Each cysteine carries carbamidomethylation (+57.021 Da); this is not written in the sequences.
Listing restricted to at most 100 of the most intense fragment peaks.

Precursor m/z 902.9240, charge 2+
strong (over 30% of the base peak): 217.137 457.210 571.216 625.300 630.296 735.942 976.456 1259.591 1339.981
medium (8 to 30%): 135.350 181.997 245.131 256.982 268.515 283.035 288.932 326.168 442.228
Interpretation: MIETAPWGDDQATIEK [about even, 60%]
Precursor neutral mass: 1803.833 Da
Marked peaks: 217.137 = a2, 245.131 = b2, 457.210 = b4-H2O, 571.216 = PWGDD internal, 625.300 = b6-H2O, 630.296 = y11 2+, 976.456 = y9, 1259.591 = y11

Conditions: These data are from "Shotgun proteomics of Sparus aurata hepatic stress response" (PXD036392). The sample under study is from Sparus aurata. Sample details: material: liver; trial: hypoxia; time: 48 h. Protease for the digest: trypsin. The instrument used was Q Exactive.